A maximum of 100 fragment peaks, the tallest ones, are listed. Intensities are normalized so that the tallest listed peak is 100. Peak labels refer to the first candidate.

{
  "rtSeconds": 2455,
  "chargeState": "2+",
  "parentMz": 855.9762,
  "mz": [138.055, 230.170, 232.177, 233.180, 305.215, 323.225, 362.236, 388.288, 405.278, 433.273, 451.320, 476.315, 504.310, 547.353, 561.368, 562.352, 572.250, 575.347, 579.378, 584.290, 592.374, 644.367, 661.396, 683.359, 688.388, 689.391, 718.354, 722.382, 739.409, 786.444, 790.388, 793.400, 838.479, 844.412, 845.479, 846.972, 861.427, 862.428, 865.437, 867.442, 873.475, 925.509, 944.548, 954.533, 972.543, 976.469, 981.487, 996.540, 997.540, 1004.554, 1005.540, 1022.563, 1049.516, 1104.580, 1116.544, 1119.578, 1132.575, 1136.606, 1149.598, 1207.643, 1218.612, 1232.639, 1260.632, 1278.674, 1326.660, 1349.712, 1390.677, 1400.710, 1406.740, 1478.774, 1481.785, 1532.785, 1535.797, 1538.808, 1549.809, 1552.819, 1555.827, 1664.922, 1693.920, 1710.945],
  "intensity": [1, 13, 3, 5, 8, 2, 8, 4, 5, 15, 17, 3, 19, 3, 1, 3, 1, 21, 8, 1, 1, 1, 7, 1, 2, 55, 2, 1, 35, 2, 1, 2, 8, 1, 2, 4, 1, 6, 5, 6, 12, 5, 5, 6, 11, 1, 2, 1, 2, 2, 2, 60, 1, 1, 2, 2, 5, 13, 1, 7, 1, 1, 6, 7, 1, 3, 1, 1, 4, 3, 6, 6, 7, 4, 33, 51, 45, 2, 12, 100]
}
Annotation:
  451.320 y1
  579.378 y2
  739.409 y3
  838.479 y4
  925.509 y5
  1022.563 y6
  1136.606 y7
  1207.643 y8
  1278.674 y9
  1349.712 y10
  362.236 b1
  433.273 b2
  504.310 b3
  575.347 b4
  689.391 b5
  786.444 b6
  873.475 b7
  972.543 b8
  1132.575 b9
  1260.632 b10
  561.368 y2-H2O
  562.352 y2-NH3
  722.382 y3-NH3
  1004.554 y6-H2O
  1005.540 y6-NH3
  1119.578 y7-NH3
  954.533 b8-H2O
  405.278 a2
  476.315 a3
  547.353 a4
  661.396 a5
  845.479 a7
  944.548 a8
  1104.580 a9
  1232.639 a10
  846.972 prec-H2O^2+
  1710.945 prec
  572.250 PSVC[Carbamidomethyl]Q internal
  305.215 cleaved tag
Peptide: [TMTpro]-GAAANPSVC[Carbamidomethyl]QK[TMTpro]
ID confidence: confident
Modifications: a TMTpro tag on the N-terminus, carbamidomethylation on C9 and a TMTpro tag on K11
Elemental formula: C60[13C]14H125N17[15N]4O22S
Monoisotopic mass: 1709.9380 Da
Share of listed intensity explained: 66%
Bonds covered: 10 of 10
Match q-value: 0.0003
Organism: Rattus norvegicus
Neutral mass: 1709.938 Da

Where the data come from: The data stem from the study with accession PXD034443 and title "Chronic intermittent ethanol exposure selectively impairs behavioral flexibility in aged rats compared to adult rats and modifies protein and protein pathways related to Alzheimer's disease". Sample: Rattus norvegicus. Sample conditions: material: hippocampus; time: young adult (8 weeks old at start); tmt mix: ethanol gavage and water gavage rats; fraction: 4. The proteins had been digested by trypsin. The instrument in this experiment was Q Exactive HF.